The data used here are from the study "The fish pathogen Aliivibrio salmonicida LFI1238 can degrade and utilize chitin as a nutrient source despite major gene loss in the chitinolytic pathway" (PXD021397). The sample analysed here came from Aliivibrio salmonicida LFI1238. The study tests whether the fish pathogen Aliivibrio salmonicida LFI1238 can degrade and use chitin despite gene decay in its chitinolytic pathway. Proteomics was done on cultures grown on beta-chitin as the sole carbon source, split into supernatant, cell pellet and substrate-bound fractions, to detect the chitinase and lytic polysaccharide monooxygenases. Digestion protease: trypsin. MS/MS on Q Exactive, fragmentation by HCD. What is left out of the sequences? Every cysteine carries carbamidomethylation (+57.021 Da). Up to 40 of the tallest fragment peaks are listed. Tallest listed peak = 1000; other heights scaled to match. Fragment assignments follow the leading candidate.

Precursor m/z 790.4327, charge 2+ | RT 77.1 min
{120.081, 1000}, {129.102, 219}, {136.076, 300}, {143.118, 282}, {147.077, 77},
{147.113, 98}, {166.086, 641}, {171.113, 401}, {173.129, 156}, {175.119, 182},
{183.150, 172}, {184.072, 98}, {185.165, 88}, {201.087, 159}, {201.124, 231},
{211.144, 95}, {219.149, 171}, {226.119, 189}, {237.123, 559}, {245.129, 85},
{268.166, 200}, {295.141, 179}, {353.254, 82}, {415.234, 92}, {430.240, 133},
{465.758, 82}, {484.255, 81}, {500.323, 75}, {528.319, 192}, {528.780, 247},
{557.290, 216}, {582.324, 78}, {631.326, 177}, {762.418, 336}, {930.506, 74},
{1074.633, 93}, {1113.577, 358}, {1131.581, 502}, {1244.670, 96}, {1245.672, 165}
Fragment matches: 120.081 (immonium F), 143.118 (internal LG-CO), 166.086 (y1), 171.113 (internal LG), 173.129 (internal IS-CO), 183.150 (internal PL-CO), 201.124 (internal IS), 211.144 (internal PL), 226.119 (internal PAG), 237.123 (y2), 245.129 (b2), 268.166 (internal PLG), 415.234 (b4), 500.323 (a5), 528.319 (b5), 762.418 (b7), 930.506 (b9), 1113.577 (b12-H2O), 1131.581 (b12), 1244.670 (b13)
Best match: FPLGISFPAGSGLVAF
Posterior probability: 0.99
PTMs: none
Calculated monoisotopic mass: 1578.8446 Da
Mass error: +3.9 ppm
Matched intensity: 66%
Cleavages seen: 9 of 15
Organism: Aliivibrio salmonicida
Precursor neutral mass: 1578.851 Da
Cleavage: one end was not made by the enzyme